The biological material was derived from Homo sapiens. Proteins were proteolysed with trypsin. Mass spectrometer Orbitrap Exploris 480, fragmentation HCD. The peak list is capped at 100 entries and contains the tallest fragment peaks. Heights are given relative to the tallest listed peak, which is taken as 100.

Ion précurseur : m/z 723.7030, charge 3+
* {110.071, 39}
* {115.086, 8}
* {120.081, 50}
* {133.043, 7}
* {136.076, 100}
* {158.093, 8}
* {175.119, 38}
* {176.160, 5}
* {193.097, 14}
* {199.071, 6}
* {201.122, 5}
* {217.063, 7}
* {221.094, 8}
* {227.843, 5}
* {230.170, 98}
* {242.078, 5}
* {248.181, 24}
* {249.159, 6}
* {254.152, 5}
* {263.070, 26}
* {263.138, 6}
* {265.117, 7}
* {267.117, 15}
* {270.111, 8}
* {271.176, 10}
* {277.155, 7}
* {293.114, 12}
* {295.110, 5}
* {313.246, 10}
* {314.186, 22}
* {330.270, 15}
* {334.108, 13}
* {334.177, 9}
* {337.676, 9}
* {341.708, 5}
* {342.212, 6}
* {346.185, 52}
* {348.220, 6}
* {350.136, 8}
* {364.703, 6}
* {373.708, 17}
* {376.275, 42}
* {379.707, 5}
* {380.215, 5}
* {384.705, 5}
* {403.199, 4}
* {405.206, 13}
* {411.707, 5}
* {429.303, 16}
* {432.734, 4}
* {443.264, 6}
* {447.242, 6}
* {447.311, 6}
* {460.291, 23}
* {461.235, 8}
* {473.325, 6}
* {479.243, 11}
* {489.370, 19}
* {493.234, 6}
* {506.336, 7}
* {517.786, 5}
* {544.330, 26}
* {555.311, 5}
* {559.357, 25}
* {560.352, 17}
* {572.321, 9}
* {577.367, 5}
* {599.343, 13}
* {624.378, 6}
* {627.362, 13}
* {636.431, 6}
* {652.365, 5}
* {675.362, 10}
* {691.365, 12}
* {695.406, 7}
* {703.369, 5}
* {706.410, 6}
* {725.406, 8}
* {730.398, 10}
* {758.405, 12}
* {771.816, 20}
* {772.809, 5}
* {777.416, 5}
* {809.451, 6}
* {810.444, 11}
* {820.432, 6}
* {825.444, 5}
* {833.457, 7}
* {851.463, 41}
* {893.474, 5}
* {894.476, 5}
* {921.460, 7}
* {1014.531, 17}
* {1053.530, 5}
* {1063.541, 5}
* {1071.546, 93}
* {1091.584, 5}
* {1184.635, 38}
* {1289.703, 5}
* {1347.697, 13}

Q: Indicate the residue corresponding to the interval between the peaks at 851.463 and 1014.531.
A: Peak-to-peak difference 163.068; matches tyrosine (Y), residue mass 163.063.

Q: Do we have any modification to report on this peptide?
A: Yes. Modification list: oxidation on M1 and a TMT 6/10/11-plex tag on K4.

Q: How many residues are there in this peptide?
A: It contains 16 residues.

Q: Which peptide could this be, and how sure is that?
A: M(ox)DAK(tmt)MYLGYEYVTAIR 99%

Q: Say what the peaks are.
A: immonium Y (136.076), y1-NH3+ (158.093), y1+ (175.119), b2-CH4SO+ (199.071), tag ion (230.170), b2+ (263.070), b3-CH4SO+ (270.111), y2-NH3+ (271.176), b3+ (334.108), int. YLG (334.177), b4-NH3++ (337.676), y3-NH3+ (342.212), b4++ (346.185), int. GYE (350.136), b5++ (411.707), y4-NH3+ (443.264), y4+ (460.291), b6++ (493.234), int. DAK(tmt) (544.330), y5+ (559.357), int. K(tmt)MY (652.365), b4+ (691.365), b5-CH4SO+ (758.405), y7-H2O+ (833.457), y7+ (851.463), y8+ (1014.531), y9-H2O+ (1053.530), y9+ (1071.546), b8-CH4SO+ (1091.584), y10+ (1184.635), y11+ (1347.697)

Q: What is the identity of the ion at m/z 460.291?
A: The ion y4+ accounts for m/z 460.291: the last 4 residues (TAIR), charge 1+.

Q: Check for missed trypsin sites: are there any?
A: 1, namely after K4.

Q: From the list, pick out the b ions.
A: b2, b3, b4, b5 and b6.